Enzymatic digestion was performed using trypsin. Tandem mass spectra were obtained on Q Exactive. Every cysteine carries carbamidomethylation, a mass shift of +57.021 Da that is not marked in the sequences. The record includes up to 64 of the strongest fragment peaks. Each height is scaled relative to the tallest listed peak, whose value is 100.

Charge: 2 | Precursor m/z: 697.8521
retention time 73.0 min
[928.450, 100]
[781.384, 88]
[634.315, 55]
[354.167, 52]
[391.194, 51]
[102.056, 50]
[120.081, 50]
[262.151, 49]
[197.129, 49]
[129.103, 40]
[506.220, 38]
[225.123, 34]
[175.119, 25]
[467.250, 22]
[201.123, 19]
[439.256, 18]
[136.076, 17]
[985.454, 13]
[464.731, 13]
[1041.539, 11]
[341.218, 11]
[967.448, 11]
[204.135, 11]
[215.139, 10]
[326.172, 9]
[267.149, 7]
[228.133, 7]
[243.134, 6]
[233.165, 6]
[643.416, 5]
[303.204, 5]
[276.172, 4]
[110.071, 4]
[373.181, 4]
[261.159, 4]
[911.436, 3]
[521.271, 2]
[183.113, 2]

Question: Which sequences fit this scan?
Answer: {"[Gln->pyro-Glu]-QLEIFFKDESR": "high"}

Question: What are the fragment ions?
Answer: 175.119 (y1+) | 262.151 (y2+) | 391.194 (y3+) | 506.220 (y4+) | 634.315 (y5+) | 781.384 (y6+) | 928.450 (y7+) | 464.731 (y7++) | 1041.539 (y8+) | 521.271 (y8++) | 225.123 (b2+) | 354.167 (b3+) | 467.250 (b4+) | 373.181 (y3-H2O+) | 197.129 (a2+) | 326.172 (a3+) | 439.256 (a4+) | 215.139 (int. LE-CO) | 233.165 (int. IF-CO) | 243.134 (int. LE) | 261.159 (int. IF) | 276.172 (int. FK) | 102.056 (immonium E) | 120.081 (immonium F)

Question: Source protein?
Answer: Vacuolar protein sorting-associated protein 35B (VPS35B, F4I0P8), residues 74 to 84 (shared; other genes: 3).

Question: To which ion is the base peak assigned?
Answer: The peak at m/z 928.450 is y7+: the last 7 residues (FFKDESR), charge 1+.

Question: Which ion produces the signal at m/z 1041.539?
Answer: m/z: 1041.539 | Ion: y8+ | Description: the last 8 residues (IFFKDESR), charge 1+

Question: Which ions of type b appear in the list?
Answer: b2, b3 and b4.